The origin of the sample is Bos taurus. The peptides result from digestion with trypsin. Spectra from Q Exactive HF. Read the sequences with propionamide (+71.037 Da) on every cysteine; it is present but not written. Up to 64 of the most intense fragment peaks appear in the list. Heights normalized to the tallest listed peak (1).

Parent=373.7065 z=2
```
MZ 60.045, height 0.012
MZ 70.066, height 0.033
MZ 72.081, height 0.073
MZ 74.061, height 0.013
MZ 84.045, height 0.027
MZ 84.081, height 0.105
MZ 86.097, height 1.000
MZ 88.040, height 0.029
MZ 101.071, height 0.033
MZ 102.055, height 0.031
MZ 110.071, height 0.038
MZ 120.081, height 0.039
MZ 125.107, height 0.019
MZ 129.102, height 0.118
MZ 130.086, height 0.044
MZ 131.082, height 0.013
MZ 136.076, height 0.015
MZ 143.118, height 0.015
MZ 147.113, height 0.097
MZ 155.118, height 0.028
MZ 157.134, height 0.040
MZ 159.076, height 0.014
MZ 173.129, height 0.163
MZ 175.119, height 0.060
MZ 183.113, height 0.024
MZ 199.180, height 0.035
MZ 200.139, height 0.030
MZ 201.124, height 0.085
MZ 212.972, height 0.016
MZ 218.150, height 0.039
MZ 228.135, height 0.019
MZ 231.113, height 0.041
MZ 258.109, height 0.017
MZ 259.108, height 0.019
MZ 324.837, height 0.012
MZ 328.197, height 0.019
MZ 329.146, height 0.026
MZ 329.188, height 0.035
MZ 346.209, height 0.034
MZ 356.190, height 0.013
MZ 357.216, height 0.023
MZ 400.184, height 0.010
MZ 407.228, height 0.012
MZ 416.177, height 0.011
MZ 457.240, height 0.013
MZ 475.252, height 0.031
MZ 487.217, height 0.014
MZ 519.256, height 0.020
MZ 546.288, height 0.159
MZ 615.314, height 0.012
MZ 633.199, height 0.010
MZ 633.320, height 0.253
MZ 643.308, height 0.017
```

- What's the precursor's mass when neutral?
  From (m/z − 1.00728) × 2 we get 745.398 Da.

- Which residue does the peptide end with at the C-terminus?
  Lysine, K.

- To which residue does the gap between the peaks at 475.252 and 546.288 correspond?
  Spacing 71.036 -> alanine (A), residue mass 71.037.

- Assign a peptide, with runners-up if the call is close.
  LSAEQAK 99%

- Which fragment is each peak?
  y1 = 147.113; y2 = 218.150; y3 = 346.209; y4 = 475.252; y5 = 546.288; y6 = 633.320; b2 = 201.124; y1-18 = 129.102; y1-17 = 130.086; y2-18 = 200.139; y3-18 = 328.197; y4-18 = 457.240; y6-18 = 615.314; b2-18 = 183.113; a2 = 173.129; int SA-28 = 131.082; int SA = 159.076; int EQ = 258.109; int AEQ = 329.146; int AEQA = 400.184; int SAEQ = 416.177; imm S = 60.045; imm E-18 = 84.045; imm K-17 = 84.081; imm L/I = 86.097; imm Q = 101.071; imm E = 102.055

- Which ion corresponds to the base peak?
  The m/z 86.097 peak is imm L/I, meaning the immonium ion of leucine or isoleucine.

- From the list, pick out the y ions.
  y1, y2, y3, y4, y5 and y6.